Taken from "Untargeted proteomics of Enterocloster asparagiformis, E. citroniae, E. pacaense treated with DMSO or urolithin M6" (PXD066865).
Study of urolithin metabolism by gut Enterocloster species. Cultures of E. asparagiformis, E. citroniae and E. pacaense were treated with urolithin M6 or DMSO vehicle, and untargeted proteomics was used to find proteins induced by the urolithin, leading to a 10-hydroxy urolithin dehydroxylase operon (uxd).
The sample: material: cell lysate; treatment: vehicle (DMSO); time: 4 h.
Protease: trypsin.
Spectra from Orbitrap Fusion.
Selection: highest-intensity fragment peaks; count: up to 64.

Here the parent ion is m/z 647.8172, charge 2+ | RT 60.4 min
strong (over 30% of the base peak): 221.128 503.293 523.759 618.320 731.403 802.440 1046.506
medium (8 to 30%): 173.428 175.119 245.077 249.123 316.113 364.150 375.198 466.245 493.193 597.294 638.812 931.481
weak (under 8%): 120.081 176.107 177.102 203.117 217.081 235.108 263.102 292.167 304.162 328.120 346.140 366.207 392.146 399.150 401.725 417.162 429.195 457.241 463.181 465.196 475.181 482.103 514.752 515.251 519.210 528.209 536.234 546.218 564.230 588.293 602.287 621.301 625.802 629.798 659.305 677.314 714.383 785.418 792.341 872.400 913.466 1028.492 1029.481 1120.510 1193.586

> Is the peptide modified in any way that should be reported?
No, none to report.

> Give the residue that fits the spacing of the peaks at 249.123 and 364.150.
Gap of 115.027 observed, consistent with residue mass 115.027 for aspartate (D).

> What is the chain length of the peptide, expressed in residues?
A total of 11 residues.

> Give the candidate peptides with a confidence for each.
1) TFDEALDKAER, 99%

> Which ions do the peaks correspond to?
imm. F = 120.08, y1+ = 175.12, int. DE-CO = 217.08, a2+ = 221.13, int. FD-CO = 235.11, int. DE = 245.08, b2+ = 249.12, int. FD = 263.10, y2+ = 304.16, int. DEA = 316.11, b3-H2O+ = 346.14, b3+ = 364.15, y6++ = 366.21, y3+ = 375.20, int. FDE = 392.15, y7++ = 401.73, int. DEAL = 429.20, y8-H2O++ = 457.24, int. FDEA = 463.18, a4+ = 465.20, y8++ = 466.25, b4-H2O+ = 475.18, b4+ = 493.19, y4+ = 503.29, y9-H2O++ = 514.75, y9-H2O++ isotope = 515.25, y9++ = 523.76, a5+ = 536.23, b5-H2O+ = 546.22, b5+ = 564.23, y10-H2O++ = 588.29, y10++ = 597.29, y5+ = 618.32, parent-H2O++ = 638.81, b6-H2O+ = 659.31, b6+ = 677.31, y6-NH3+ = 714.38, y6+ = 731.40, y7-NH3+ = 785.42, b7+ = 792.34, y7+ = 802.44, y8-H2O+ = 913.47, y8+ = 931.48, y9-H2O+ = 1028.49, y9-NH3+ = 1029.48, y9+ = 1046.51, b10+ = 1120.51, y10+ = 1193.59

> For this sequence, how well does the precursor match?
Error -0.2 ppm vs. calculated m/z 647.8173.

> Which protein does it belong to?
Aldehyde-alcohol dehydrogenase (adhE, A0A3E2V859, Enterocloster citroniae), residues 356 to 366 (not unique: other genes encoding it, 1).